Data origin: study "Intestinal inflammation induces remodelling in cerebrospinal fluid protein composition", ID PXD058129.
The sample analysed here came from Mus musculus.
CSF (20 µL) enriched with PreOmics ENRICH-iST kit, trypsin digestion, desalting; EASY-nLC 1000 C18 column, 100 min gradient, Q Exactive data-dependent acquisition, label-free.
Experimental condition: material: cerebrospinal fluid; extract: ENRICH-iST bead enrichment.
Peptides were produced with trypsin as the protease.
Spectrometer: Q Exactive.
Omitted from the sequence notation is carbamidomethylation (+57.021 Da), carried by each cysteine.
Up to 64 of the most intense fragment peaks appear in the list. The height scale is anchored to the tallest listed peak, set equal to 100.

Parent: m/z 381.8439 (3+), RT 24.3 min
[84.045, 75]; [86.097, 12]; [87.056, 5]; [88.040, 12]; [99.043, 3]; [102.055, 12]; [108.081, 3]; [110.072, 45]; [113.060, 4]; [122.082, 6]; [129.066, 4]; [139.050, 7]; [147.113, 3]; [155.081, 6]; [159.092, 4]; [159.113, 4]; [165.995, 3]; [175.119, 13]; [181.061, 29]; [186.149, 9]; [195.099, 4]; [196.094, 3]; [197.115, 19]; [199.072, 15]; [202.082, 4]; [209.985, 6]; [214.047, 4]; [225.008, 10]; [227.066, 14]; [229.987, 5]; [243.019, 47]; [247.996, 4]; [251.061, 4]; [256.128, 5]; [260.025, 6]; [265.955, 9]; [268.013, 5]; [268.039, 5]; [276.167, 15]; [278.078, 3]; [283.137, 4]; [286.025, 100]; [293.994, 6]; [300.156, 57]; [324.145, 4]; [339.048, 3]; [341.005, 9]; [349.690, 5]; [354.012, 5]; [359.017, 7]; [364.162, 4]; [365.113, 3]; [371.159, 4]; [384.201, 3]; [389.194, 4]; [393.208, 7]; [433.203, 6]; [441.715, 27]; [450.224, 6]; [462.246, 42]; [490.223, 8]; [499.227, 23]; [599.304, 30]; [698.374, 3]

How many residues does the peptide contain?
The peptide is 9 residues long.

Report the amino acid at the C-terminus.
R (arginine).

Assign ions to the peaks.
175.119 is y1 +R, 276.167 is y2 +T, 462.246 is y3 +W, 599.304 is y4 +H, 300.156 is y4^2, 698.374 is y5 +V, 349.690 is y5^2, 393.208 is y6^2 +S, 450.224 is y7^2 +N, 384.201 is y6-H2O^2, 441.715 is y7-NH3^2, 499.227 is y8-NH3^2, 227.066 is b2-H2O, 102.055 is a1, 84.045 is imm E-H2O, 87.056 is imm N, 88.040 is imm D, 110.072 is imm H, 159.092 is imm W

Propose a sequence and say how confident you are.
EDNSVHWTR (firm)

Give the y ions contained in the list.
y1, y2, y3, y4, y5, y6 and y7.

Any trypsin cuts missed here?
Missed sites: 0.

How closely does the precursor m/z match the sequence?
Calculation gives m/z 381.8441, hence an error of -0.5 ppm.

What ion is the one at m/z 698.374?
The ion y5 accounts for m/z 698.374: the last 5 residues (VHWTR), charge 1+.